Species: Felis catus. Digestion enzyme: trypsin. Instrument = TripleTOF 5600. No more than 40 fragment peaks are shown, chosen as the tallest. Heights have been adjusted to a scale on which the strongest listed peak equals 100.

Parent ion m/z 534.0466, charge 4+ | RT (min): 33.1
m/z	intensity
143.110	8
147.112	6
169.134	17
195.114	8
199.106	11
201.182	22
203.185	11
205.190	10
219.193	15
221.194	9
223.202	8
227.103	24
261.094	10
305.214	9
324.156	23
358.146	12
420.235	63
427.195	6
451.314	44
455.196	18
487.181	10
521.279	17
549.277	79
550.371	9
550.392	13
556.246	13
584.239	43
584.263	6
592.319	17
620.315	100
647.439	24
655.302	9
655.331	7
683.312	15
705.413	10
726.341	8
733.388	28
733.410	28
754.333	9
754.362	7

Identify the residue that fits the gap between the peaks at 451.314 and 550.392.
The distance between the peaks is 99.078, which fits the residue mass of valine (V), 99.068.

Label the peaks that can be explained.
620.315 b3, 549.277 b2, 420.235 b1, 451.314 y1, 584.239 PPEME internal, 733.410 b4, 227.103 PE internal, 647.439 y3, 324.156 PPE internal, 455.196 PPEM internal, 521.279 a2, 592.319 a3, 550.392 y2, 199.106 PE-CO internal, 487.181 PEME internal

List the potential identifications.
1. (itraq8)-DEALPPEMEVAPVK(itraq8) [99%]

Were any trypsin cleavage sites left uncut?
Missed cleavages: none.